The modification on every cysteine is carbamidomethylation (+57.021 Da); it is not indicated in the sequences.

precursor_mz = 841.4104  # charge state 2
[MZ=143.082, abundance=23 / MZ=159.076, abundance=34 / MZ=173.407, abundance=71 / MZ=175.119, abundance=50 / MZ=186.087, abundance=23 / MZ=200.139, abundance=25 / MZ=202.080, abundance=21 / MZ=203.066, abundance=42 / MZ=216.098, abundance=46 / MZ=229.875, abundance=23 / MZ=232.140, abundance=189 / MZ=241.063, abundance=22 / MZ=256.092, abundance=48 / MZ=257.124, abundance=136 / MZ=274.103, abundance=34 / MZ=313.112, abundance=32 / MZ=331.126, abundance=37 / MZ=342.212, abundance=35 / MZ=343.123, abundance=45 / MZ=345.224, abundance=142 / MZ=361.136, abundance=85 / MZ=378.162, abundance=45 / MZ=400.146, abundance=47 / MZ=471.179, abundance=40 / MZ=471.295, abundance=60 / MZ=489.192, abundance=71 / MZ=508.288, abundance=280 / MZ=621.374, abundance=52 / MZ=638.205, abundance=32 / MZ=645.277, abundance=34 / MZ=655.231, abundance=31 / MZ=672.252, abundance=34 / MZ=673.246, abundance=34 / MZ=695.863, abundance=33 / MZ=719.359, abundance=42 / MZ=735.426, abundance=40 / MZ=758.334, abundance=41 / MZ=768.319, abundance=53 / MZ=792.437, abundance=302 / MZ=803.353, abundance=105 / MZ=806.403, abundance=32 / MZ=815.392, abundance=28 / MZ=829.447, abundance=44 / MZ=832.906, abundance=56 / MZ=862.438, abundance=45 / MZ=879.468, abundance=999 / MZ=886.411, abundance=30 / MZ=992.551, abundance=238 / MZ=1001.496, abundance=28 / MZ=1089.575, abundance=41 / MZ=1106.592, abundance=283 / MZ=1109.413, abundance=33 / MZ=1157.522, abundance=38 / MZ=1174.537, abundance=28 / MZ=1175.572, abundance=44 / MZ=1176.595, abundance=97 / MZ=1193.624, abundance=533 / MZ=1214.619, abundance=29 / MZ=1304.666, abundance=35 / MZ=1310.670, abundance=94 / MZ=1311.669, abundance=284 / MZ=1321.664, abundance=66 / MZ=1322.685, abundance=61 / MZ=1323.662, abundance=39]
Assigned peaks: y(1) +R (175.119), y(2) +G (232.140), y(3) +L (345.224), y(4) +Y (508.288), y(5) +I (621.374), y(7) +GN (792.437), y(8) +S (879.468), y(9) +I (992.551), y(10) +N (1106.592), y(11) +S (1193.624), b(2) +AS (159.076), b(3) +D (274.103), b(4) +S (361.136), b(5) +Q (489.192), b(8) +SNI (803.353), b(12) (1174.537), y(8)-NH3 (862.438), y(10)-NH3 (1089.575), y(11)-NH3 (1176.595), y(12)-NH3 (1304.666), y(13)-H2O++ (695.863), b(3)-H2O (256.092), b(4)-H2O (343.123), b(5)-H2O (471.179), b(7)-H2O (672.252), b(7)-NH3 (673.246), precursor-NH3++ (832.906), int SN (202.080), int SD (203.066), int SQ (216.098), int DSQ-H2O (313.112), int DSQ (331.126)
Rank 1: ASDSQSNISGNIYLGR - high
Modified residues: none | Precursor error: -0.3 ppm | Intensity explained: 72% | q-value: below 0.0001 | Neutral mass: 1680.806 Da | Order not shown by the fragments: A1-S2, G10-N11

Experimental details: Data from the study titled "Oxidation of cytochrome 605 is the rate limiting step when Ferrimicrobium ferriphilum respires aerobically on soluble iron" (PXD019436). Organism(s): Ferrimicrobium acidiphilum DSM 19497. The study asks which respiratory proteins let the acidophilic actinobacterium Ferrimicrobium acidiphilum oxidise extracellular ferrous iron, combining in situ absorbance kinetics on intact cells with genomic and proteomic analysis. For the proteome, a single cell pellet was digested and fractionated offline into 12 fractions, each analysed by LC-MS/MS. Proteolysis was carried out with trypsin. Acquired on Orbitrap Fusion with HCD.